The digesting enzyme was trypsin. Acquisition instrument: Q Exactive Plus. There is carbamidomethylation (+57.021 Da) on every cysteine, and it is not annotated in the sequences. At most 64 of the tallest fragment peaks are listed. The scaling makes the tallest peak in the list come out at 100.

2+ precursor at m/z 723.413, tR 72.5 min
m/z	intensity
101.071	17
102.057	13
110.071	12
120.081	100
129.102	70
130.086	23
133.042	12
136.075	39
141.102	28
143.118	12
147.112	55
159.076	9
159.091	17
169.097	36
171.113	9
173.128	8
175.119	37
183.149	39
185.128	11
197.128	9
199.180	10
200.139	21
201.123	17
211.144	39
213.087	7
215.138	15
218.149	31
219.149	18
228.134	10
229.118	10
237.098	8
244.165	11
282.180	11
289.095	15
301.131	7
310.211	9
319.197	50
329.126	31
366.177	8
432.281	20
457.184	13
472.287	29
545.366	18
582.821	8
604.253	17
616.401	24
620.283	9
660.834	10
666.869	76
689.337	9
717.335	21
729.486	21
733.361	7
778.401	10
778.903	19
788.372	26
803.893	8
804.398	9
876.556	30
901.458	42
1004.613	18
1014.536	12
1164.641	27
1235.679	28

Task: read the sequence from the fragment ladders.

The precursor is at m/z 723.413, its charge is 2+, and its neutral mass is 1444.811 Da.

With water plus a proton (19.018) as the starting point, the y ladder from the C-terminus reads:
y1 147.112: +128.094 = K
y2 218.149: +71.037 = A
y3 319.197: +101.048 = T
y4 432.281: +113.084 = L/I
y5 545.366: +113.085 = L/I
y6 616.401: +71.035 = A
y7 729.486: +113.085 = L/I
y8 876.556: +147.070 = F
y9 1004.613: +128.057 = Q
y10 1164.641: +160.028 = C(+57.02)
y11 1235.679: +71.038 = A
Gap from the last y ion to MH+: 210.14 = a gap, perhaps L/I + P

We read the b series from the N-terminus, starting from a proton (1.007):
b2 211.144: +210.137 = a gap, perhaps L/I + P
b3 282.180: +71.036 = A
b(n) 717.335: +435.155 = unidentified residues
b(n) 901.458: +184.123 = a gap, perhaps A + L/I
b(n) 1014.536: +113.078 = L/I

From these steps alone: (210.137 Da)ACQFLALLTAK. Each L may be isoleucine.

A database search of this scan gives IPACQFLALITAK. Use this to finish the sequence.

- IP: calculated 210.137, observed 210.137
The whole peptide comes to 1444.811 Da, against 1444.811 measured.

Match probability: 99%
Annotation: 120.081 -> immonium F | 666.869 -> y12²⁺ | 129.102 -> y1-H2O | 147.112 -> y1 | 319.197 -> y3 | 901.458 -> b8 | 211.144 -> b2 | 183.149 -> a2 | 169.097 -> int. PA | 218.149 -> y2 | 329.126 -> int. PAC | 876.556 -> y8 | 1235.679 -> y11 | 141.102 -> int. PA-CO | 1164.641 -> y10 | 616.401 -> y6 | 130.086 -> y1-NH3 | 729.486 -> y7 | 200.139 -> y2-H2O | 717.335 -> b6 | 432.281 -> y4 | 1004.613 -> y9 | 545.366 -> y5 | 201.123 -> y2-NH3 | 101.071 -> immonium Q | 604.253 -> int. PACQF | 289.095 -> int. CQ | 215.138 -> int. IT | 457.184 -> int. PACQ | 133.042 -> immonium C(cam) | 1014.536 -> b9 | 282.180 -> b3 | 185.128 -> int. LA | 197.128 -> int. IT-H2O | 689.337 -> a6 | 582.821 -> y10²⁺